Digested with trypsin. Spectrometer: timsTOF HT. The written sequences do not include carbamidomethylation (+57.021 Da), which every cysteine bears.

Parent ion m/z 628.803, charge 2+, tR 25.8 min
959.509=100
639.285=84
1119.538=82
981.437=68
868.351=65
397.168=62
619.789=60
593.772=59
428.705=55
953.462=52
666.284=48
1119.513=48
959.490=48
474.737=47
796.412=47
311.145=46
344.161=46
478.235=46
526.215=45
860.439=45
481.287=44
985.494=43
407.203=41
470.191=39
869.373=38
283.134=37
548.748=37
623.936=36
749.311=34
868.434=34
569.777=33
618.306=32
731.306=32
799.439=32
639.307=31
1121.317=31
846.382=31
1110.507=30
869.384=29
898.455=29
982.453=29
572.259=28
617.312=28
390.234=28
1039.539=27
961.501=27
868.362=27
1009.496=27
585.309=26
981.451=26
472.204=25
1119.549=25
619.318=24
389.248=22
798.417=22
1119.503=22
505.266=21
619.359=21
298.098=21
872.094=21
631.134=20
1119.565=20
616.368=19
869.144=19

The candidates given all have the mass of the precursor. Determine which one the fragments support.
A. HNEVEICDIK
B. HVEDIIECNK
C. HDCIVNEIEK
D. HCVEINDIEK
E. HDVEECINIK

D - HCVEINDIEK. b and y ions matched in the spectrum: 2 for A, 2 for B, 5 for C, 11 for D and 2 for E.

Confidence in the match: confident
Identified fragments:
298.098 → b2
311.145 → b5-H2O^2
397.168 → b3
472.204 → internal-EIND
526.215 → b4
618.306 → y5
619.789 → precursor-H2O^2
639.285 → b5
860.439 → y7
868.362 → b7
953.462 → a8
959.509 → y8
981.451 → b8
982.453 → b8 iso1
1110.507 → b9
1119.538 → y9